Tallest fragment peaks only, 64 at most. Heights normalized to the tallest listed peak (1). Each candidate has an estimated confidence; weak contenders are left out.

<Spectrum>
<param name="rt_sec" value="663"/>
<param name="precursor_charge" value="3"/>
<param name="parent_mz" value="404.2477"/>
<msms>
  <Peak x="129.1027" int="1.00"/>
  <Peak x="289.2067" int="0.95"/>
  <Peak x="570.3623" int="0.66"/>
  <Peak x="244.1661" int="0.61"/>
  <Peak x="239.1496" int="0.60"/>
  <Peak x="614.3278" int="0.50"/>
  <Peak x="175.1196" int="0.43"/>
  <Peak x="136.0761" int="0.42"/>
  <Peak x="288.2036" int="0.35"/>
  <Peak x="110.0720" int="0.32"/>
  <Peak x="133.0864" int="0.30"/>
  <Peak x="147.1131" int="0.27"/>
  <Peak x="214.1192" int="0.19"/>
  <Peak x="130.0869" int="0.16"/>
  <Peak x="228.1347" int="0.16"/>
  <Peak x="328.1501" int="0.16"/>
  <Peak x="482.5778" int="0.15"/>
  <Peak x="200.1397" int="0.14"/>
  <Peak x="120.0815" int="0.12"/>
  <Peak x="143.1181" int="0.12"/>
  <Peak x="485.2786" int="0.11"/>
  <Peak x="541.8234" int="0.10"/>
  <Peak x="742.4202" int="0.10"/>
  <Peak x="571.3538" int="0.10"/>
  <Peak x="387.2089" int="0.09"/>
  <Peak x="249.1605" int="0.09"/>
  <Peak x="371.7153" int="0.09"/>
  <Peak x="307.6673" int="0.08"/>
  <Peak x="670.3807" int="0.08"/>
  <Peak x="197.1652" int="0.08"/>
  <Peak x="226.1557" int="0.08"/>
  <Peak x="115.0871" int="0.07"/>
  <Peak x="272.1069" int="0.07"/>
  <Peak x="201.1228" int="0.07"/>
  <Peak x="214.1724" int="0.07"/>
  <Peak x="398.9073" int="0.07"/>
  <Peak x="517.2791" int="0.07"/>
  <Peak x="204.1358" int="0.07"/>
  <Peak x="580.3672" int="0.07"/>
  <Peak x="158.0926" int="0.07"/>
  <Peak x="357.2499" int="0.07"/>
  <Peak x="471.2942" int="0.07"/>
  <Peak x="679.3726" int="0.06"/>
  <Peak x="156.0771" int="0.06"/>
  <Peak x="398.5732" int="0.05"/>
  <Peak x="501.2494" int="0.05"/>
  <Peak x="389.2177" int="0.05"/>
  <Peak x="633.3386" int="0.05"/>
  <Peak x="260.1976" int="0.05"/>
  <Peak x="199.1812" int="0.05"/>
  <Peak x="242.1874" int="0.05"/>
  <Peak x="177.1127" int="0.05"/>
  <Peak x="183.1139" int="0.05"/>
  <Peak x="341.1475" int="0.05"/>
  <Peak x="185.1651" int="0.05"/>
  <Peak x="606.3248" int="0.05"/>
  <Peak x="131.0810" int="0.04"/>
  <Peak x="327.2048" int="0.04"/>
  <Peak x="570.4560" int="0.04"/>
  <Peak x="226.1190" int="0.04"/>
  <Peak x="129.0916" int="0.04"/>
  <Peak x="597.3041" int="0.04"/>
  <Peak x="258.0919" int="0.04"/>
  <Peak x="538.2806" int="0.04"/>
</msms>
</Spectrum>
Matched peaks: y5 (614.3278), y1 (175.1196), y8^2 (485.2786), y9^2 (541.8234), y6 (742.4202), y6^2 (371.7153), y5^2 (307.6673), b4-18^2 (226.1557), parent-17^3 isotope (398.9073), y4 (517.2791), y1-17 (158.0926), parent-17^3 (398.5732), y3 (389.2177), b2 (242.1874), y5-17 (597.3041)
Assignment: KINIKPQVDR
Probability correct: 99%
Formula: C53H95N17O15; Calculated monoisotopic mass: 1209.7194 Da; Precursor mass error: +1.6 ppm; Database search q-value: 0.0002; Protein: adenosylhomocysteinase (ahcy, Q803T5); Residues: 319-328; Protein's organism: Danio rerio; Order not shown by the fragments: N3-I4, V8-D9

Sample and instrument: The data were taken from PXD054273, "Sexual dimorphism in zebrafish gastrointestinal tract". The sample comes from Danio rerio. The sample: material: gastrointestinal tract. Digestion was done with trypsin. Fragmentation by HCD; spectra measured on Q Exactive HF.